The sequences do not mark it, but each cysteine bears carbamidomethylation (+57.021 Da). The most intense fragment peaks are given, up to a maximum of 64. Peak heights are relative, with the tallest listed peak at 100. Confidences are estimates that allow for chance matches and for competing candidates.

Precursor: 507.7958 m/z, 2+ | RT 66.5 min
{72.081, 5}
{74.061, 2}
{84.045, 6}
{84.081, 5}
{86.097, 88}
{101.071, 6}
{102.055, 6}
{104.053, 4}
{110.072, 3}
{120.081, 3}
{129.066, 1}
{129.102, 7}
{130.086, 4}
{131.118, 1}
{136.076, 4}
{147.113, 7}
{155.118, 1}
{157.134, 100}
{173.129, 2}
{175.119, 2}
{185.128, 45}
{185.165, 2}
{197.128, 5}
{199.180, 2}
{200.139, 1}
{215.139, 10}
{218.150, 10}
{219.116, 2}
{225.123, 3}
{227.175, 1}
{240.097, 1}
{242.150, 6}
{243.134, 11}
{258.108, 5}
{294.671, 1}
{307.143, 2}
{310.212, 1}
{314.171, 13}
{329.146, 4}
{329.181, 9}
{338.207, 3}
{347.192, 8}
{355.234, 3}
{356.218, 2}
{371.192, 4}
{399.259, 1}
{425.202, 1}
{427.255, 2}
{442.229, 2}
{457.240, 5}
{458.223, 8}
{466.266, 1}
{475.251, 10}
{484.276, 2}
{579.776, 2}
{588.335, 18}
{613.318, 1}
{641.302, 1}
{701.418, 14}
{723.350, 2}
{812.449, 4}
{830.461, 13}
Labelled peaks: E-H2O immonium 84.045, K-NH3 immonium 84.081, L/I immonium 86.097, Q immonium 101.071, E immonium 102.055, y1-H2O 129.102, y1-NH3 130.086, y1 147.113, a2 157.134, b2 185.128, int. LL-CO 199.180, y2-H2O 200.139, int. LE-CO 215.139, y2 218.150, int. LE-H2O 225.123, int. LL 227.175, int. QE-H2O 240.097, int. LQ 242.150, int. LE 243.134, int. QE 258.108, y5²⁺ 294.671, b3 314.171, int. QEA 329.146, y3-H2O 329.181, int. LEL-H2O 338.207, y3 347.192, int. LLQ 355.234, int. LEL 356.218, int. LQE 371.192, a4 399.259, b4 427.255, int. LQEA 442.229, y4-H2O 457.240, y4-NH3 458.223, y4 475.251, int. ELLQ 484.276, y5 588.335, y6 701.418, y7-H2O 812.449, y7 830.461
Match: ALELLQEAK
Posterior probability: 99%
Mods: none
Elemental formula: C45H79N11O15
Bond coverage: 7 of 8
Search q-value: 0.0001
Source protein: Formimidoyltransferase-cyclodeaminase (ftcd, A0A8C4H032)
Measured neutral mass: 1013.577 Da
Order not shown by the fragments: A1-L2

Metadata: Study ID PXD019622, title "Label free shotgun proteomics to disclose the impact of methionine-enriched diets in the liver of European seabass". Sample source (organism): Dicentrarchus labrax. Sample conditions: material: liver; time: 85 days of feeding. Protease: trypsin. Which instrument? Q Exactive.